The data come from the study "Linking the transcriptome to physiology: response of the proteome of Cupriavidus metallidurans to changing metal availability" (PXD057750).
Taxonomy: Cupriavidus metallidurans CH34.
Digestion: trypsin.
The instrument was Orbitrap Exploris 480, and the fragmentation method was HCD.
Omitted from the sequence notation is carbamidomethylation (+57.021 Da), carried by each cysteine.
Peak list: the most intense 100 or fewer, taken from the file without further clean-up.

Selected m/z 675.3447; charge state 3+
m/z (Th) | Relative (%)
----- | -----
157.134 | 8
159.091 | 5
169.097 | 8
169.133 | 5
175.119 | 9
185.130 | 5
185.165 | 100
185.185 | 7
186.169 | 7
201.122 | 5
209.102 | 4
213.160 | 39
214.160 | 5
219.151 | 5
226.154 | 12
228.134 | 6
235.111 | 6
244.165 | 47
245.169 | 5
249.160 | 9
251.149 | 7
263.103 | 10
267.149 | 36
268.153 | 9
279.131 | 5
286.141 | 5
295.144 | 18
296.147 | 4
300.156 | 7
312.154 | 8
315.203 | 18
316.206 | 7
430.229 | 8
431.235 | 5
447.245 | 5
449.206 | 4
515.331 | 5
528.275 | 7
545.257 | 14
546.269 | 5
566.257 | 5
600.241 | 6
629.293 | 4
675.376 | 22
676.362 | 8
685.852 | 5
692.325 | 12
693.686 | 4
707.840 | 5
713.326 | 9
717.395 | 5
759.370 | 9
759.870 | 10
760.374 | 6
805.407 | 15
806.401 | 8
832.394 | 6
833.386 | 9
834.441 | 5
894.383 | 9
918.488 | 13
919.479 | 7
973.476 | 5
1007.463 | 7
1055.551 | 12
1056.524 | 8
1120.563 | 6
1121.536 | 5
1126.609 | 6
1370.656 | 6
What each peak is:
mz,ion
244.17,y(2) +PK
315.20,y(3) +A
430.23,y(4) +D
545.26,y(5) +N[+0.9840]
692.33,y(6) +F
805.41,y(7) +L
918.49,y(8) +L
1055.55,y(9) +H
528.28,y(9)(2+)
1370.66,y(12) +DEA
759.37,y(13)(2+) +F
213.16,b(2) +LV
226.15,y(2)-H2O
185.17,a(2)
169.10,internal-AP
209.10,internal-AH
251.15,internal-HL
263.10,internal-FD
267.15,internal-FF-CO
295.14,internal-FF
186.17,a(2) iso1
214.16,b(2) iso1
245.17,y(2) iso1
268.15,internal-FF-CO iso1
296.15,internal-FF iso1
316.21,y(3) iso1
431.24,y(4) iso1
759.87,y(13)(2+) iso1
760.37,y(13)(2+) iso2
Proposed peptide: LVFFFDEAHLLFN[+0.9840]DAPK, 99%
Calculated mass: 2023.0091 Da; Precursor mass error: +1.6 ppm; Share of listed intensity explained: 63%; Backbone bonds with an ion: 11 of 16; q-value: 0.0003; From protein: ATPase (yjgR, Q1LQA4); Organism: Cupriavidus metallidurans; Neutral mass: 2023.012 Da; Stretches of unproven order: L1-V2, D6-A8, P16-K17